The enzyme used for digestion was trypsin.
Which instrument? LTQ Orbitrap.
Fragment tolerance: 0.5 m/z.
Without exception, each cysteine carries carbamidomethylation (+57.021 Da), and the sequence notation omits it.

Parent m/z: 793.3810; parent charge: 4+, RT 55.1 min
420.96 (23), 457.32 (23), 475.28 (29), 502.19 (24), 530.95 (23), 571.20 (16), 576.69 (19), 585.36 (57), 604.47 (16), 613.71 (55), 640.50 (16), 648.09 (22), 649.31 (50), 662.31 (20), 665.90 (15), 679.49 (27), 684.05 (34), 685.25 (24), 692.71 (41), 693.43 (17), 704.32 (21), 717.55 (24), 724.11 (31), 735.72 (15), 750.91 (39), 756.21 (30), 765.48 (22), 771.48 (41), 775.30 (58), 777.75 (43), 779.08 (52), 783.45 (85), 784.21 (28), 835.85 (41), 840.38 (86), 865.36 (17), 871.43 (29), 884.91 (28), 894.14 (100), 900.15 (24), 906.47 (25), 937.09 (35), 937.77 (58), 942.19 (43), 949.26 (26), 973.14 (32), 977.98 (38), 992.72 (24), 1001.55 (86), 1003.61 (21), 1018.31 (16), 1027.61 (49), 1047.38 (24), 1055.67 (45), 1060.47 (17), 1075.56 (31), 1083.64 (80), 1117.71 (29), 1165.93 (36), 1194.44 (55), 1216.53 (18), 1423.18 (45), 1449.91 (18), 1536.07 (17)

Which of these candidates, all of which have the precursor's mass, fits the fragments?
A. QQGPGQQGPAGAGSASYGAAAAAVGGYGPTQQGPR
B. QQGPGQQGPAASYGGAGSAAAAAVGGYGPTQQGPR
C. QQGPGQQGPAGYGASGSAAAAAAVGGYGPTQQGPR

C, which is QQGPGQQGPAGYGASGSAAAAAAVGGYGPTQQGPR.

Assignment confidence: 99%
Assignments:
- y8^2, 420.96
- y4, 457.32
- y9^2, 502.19
- y10^2, 530.95
- y5, 585.36
- y16^2, 750.91
- y7, 783.45
- b19^2, 835.85
- y8, 840.38
- y19^2, 865.36
- b20^2, 871.43
- y20^2, 894.14
- y21^2, 937.77
- y22^2, 973.14
- b23^2, 977.98
- y23-18^2, 992.72
- y23^2, 1001.55
- y9, 1003.61
- b24^2, 1027.61
- y10, 1060.47
- b26-18^2, 1075.56
- y11, 1117.71
- b27^2, 1165.93
- b28^2, 1194.44
- y12, 1216.53